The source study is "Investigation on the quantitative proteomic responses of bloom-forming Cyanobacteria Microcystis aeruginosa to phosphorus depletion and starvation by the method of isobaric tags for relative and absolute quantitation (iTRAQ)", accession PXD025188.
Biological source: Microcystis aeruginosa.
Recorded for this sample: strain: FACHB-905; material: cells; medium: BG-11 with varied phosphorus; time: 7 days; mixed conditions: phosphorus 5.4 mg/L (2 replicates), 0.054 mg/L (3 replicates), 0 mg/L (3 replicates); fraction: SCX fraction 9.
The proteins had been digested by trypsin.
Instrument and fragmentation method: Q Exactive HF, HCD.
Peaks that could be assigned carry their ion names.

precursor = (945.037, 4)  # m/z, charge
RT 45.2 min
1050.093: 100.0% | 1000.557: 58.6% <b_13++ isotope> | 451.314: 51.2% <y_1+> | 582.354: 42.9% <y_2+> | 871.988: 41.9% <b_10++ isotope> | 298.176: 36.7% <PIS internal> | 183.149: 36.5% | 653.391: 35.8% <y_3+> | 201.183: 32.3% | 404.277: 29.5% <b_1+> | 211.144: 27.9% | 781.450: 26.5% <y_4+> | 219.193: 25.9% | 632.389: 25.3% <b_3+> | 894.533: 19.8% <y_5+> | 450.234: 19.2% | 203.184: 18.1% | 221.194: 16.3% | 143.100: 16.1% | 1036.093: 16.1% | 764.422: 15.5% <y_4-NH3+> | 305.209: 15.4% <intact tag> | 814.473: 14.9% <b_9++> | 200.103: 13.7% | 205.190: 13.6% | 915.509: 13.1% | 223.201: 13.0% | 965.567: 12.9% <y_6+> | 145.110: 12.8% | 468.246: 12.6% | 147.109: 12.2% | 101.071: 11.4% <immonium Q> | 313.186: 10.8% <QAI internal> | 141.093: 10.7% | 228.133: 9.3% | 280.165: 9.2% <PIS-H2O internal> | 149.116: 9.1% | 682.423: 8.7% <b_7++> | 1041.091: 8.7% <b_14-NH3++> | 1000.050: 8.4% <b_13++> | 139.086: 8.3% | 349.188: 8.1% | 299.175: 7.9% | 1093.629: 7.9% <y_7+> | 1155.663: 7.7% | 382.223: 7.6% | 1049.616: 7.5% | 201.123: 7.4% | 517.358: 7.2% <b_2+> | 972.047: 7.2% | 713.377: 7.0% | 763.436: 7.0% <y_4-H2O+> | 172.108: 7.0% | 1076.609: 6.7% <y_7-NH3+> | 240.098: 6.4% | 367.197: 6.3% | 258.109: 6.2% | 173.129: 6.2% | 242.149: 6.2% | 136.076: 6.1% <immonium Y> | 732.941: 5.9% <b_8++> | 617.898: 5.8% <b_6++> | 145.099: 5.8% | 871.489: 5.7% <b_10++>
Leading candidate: (itraq8)-VLN(deam)GLK(itraq8)ETYNSLGVPISSTVQAIQAMK(itraq8) selected as M+2
Chance of being right: 90%
Modified residues: an iTRAQ 8-plex tag on the N-terminus, deamidation on N3, an iTRAQ 8-plex tag on K6 and an iTRAQ 8-plex tag on K27
Elemental formula: C147[13C]21H284N41[15N]3O50S
Monoisotopic mass: 3774.1369 Da
Cleavages seen: 16 of 26
Organism: Microcystis aeruginosa